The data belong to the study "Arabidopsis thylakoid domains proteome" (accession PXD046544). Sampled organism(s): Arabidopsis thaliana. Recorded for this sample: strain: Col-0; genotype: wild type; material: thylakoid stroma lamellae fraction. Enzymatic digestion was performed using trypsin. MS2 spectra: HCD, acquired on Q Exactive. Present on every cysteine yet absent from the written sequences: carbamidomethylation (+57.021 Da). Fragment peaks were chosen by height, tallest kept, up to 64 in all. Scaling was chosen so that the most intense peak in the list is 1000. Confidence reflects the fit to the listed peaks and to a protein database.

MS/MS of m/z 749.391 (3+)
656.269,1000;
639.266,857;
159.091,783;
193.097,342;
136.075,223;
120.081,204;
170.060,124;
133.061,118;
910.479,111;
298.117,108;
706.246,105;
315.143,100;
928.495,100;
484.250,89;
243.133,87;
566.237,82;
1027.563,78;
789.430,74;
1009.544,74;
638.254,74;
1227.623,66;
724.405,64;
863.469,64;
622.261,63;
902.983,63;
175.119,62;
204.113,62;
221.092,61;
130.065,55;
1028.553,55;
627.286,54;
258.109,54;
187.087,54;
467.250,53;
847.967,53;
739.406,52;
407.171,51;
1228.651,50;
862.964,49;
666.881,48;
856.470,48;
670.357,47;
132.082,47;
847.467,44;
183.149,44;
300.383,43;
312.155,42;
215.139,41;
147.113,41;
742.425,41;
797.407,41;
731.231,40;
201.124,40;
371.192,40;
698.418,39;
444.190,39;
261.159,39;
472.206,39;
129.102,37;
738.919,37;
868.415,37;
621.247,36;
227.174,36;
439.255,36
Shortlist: not identified
Measured neutral mass: 2245.151 Da